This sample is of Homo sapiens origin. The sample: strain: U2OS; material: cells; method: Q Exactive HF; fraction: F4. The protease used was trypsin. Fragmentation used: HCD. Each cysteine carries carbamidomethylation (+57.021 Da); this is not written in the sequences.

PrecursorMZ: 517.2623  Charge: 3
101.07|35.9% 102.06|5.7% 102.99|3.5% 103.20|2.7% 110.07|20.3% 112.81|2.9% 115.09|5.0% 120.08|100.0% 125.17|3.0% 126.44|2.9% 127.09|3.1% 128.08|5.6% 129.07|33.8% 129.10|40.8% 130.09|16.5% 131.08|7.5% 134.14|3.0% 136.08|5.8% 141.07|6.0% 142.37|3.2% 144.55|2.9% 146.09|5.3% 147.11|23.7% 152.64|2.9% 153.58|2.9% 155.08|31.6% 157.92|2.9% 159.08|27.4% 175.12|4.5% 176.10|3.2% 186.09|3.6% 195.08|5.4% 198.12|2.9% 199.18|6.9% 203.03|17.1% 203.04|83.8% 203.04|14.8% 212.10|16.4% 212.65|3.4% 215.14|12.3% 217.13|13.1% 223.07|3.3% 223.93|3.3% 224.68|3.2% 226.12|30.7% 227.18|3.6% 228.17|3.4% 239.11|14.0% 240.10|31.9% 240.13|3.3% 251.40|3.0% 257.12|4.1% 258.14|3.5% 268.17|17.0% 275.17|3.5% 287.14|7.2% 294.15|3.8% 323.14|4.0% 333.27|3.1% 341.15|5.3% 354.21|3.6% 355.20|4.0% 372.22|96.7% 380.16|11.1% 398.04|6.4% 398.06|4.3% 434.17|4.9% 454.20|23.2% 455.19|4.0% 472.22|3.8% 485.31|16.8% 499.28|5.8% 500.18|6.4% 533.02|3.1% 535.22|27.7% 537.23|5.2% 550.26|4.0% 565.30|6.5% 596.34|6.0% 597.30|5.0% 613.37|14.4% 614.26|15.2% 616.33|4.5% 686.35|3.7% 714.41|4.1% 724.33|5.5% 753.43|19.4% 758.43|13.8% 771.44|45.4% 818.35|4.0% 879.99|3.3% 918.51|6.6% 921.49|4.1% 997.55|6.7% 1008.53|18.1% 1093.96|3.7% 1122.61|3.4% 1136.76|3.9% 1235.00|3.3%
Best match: TGQM[Oxidation]TPFGTQIPQK
Match confidence: 0.99
Also possible: none in contention
Modified residues: oxidation on M4
Monoisotopic mass: 1548.7606 Da
Error: +2.9 ppm
Share of listed intensity explained: 50%
Bond coverage: 12 of 13
From protein: DNA excision repair protein ERCC-6 (ERCC6, Q03468)
Protein's organism: Homo sapiens
Order taken from the database: T1-G2
Assigned peaks: 147.11: y1, 275.17: y2, 372.22: y3, 485.31: y4, 613.37: y5, 714.41: y6, 771.44: y7, 918.51: y8, 159.08: b2, 287.14: b3, 434.17: b4, 535.22: b5, 129.10: y1-18, 130.09: y1-17, 258.14: y2-17, 354.21: y3-18, 355.20: y3-17, 596.34: y5-17, 753.43: y7-18, 997.55: y9-18, 499.28: y9-18^2, 141.07: b2-18, 614.26: b6-18, 818.35: b8-18, 131.08: a2, 186.09: int. GQ, 198.12: int. PQ-28, 226.12: int. PQ, 101.07: immonium Q, 120.08: immonium F